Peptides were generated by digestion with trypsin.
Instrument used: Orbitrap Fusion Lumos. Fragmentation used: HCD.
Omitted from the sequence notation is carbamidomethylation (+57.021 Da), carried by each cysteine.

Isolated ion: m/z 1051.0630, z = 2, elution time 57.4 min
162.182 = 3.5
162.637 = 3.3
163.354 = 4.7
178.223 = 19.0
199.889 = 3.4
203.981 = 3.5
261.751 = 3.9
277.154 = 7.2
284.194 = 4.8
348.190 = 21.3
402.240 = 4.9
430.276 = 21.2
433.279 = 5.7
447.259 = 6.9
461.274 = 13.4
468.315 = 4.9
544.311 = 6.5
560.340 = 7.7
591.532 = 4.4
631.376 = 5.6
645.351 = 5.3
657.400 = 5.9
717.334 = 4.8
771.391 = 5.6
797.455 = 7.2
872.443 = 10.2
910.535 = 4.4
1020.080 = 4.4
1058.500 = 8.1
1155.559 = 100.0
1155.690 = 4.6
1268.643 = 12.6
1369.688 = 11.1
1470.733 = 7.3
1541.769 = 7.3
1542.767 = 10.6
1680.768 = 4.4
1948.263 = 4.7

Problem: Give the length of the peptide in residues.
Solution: It contains 20 residues.

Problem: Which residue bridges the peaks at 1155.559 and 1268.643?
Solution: Gap 113.084: leucine or isoleucine (L/I), residue mass 113.084.

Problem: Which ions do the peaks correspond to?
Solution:
430.276  y4
771.391  y7 +PED
872.443  y8 +T
1058.500  y10 +GE
1155.559  y11 +P
1268.643  y12 +L
1369.688  y13 +T
1470.733  y14 +T
1541.769  y15 +A
277.154  b2 +YL
348.190  b3 +A
461.274  b4 +L
560.340  b5 +V
631.376  b6 +A
433.279  a4
284.194  internal ALV
1542.767  y15 isotope

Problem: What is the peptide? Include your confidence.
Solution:
  YLALVATTLPGETPEDIAAR	0.99

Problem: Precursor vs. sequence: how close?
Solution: m/z (calc) = 1051.0624; error = +0.6 ppm.

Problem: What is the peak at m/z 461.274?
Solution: The signal at m/z 461.274 corresponds to b4, namely the first 4 residues (YLAL), charge 1+.

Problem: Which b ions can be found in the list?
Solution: b2, b3, b4, b5 and b6.

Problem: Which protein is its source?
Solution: Glycosyl hydrolase family protein 76 (MSMEG_0740, A0QQF8), residues 267 to 286.